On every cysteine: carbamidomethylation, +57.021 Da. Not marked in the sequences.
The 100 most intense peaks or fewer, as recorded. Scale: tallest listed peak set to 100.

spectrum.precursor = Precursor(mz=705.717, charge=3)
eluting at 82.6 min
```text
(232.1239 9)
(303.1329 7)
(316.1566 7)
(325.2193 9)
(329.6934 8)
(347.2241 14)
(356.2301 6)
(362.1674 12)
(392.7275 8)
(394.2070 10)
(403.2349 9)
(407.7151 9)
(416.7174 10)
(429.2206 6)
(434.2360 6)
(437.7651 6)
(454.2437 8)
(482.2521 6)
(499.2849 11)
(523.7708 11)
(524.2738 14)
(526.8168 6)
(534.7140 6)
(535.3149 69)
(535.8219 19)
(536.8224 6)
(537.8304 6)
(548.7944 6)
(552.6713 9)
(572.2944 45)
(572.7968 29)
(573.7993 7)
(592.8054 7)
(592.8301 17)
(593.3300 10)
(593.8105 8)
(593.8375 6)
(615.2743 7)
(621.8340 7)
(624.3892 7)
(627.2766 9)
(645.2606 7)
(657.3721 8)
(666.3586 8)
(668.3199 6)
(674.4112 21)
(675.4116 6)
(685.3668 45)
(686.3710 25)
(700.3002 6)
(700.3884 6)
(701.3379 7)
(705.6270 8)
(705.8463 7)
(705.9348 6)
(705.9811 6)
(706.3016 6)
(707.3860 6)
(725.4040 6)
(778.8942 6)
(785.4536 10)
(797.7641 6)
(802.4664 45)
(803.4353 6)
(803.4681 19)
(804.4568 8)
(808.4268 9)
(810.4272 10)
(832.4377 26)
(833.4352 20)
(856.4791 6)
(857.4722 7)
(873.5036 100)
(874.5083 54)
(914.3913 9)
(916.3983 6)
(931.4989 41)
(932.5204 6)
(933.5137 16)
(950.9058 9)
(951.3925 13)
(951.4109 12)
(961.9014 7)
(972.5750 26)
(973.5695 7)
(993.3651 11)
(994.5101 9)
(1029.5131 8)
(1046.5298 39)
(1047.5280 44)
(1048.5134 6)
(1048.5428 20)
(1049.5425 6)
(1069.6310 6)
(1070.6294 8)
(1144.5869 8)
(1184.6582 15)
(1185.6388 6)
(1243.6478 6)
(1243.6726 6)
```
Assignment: KLEQWFVDPVAQEVISVK - 99%
Modifications: none
Monoisotopic mass: 2114.1412 Da
Explained intensity: 60%
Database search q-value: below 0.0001
Order not shown by the fragments: K1-Q4, E13-K18
Annotated peaks:
m/z 392.7275: y7-H2O^2
m/z 407.7151: b6-H2O^2
m/z 416.7174: b6^2
m/z 482.2521: b4-NH3
m/z 499.2849: b4
m/z 523.7708: b8^2
m/z 535.3149: y10^2
m/z 572.2944: b9^2
m/z 572.7968: b9^2 13C
m/z 592.8301: y11^2
m/z 593.3300: y11^2 13C
m/z 621.8340: b10^2
m/z 657.3721: y6-NH3
m/z 674.4112: y6
m/z 675.4116: y6 13C
m/z 685.3668: b5
m/z 686.3710: b5 13C
m/z 707.3860: y13-NH3^2
m/z 785.4536: y7-NH3
m/z 802.4664: y7
m/z 803.4681: y7 13C
m/z 832.4377: b6
m/z 833.4352: b6 13C
m/z 856.4791: y8-NH3
m/z 873.5036: y8
m/z 874.5083: y8 13C
m/z 931.4989: b7
m/z 972.5750: y9
m/z 1029.5131: b8-NH3
m/z 1046.5298: b8
m/z 1047.5280: b8 13C
m/z 1069.6310: y10
m/z 1184.6582: y11

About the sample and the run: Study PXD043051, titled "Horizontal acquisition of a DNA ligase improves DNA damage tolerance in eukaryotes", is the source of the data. The analysed material came from Adineta vaga. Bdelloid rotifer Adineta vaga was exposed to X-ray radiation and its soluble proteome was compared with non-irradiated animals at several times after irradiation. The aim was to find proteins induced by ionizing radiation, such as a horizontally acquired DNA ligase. The sample: material: whole animal soluble protein extract. The protease used was trypsin. MS instrument: timsTOF Pro.